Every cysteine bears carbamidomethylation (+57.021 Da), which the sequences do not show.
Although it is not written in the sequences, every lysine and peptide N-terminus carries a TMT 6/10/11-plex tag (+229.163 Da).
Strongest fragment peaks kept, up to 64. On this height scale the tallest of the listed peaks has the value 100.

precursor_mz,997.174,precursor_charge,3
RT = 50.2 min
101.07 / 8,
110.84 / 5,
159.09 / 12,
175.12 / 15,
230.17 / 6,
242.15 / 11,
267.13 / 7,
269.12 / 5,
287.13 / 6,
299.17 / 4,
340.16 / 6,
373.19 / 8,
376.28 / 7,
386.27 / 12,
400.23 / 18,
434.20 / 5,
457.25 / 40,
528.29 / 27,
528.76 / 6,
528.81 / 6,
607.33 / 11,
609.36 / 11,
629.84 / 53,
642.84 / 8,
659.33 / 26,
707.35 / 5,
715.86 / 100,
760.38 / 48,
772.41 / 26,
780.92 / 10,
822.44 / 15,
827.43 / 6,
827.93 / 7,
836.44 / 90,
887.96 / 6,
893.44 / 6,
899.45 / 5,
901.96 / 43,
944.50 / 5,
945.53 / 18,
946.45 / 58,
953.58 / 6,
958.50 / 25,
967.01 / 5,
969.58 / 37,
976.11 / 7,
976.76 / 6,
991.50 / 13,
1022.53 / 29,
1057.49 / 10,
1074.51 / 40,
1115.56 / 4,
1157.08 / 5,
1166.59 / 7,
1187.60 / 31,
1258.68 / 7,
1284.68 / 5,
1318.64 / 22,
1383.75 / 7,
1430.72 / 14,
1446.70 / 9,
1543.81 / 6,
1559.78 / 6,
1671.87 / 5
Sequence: RPIAAFGNSDGDLQMLQWTMAGPGAR - 0.99
PTMs: only the fixed ones
Matched intensity: 79%
Cleavages seen: 15 of 25
Observed mass: 2988.500 Da
Residues whose order the peaks leave open: P2-N8, S9-D10, G11-D12, P23-A25
Assigned peaks: imm Q at 101.07, imm W at 159.09, y1 at 175.12, cleaved tag at 230.17, int LQ at 242.15, int LQM at 373.19, b1 at 386.27, y4 at 400.23, y5 at 457.25, y6 at 528.29, y10-H2O^2+ at 528.76, b8^2+ at 528.81, b10^2+ at 629.84, y7 at 659.33, b12-NH3^2+ at 707.35, b12^2+ at 715.86, y8 at 760.38, b13^2+ at 772.41, b14-H2O^2+ at 827.43, b14-NH3^2+ at 827.93, b14^2+ at 836.44, b15-NH3^2+ at 893.44, b15^2+ at 901.96, y9 at 946.45, b16^2+ at 958.50, b17^2+ at 1022.53, y10-NH3 at 1057.49, y10 at 1074.51, b18^2+ at 1115.56, b19-H2O^2+ at 1157.08, y11 at 1187.60, b10 at 1258.68, y12 at 1318.64, b12 at 1430.72, y13 at 1446.70, b13 at 1543.81, y14 at 1559.78, b14 at 1671.87

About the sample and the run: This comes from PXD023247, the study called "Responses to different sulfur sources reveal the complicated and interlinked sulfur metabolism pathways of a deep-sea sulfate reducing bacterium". Sample source (organism): Oceanidesulfovibrio marinus. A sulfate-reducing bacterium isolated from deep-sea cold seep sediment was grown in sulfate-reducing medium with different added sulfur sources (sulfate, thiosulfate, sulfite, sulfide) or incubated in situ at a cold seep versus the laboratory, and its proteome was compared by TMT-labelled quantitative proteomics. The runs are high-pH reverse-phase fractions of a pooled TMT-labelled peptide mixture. Experimental condition: run type: fraction series; strain: CS1; material: cells. Proteins were digested with trypsin. Recorded with HCD fragmentation (instrument: Q Exactive Plus).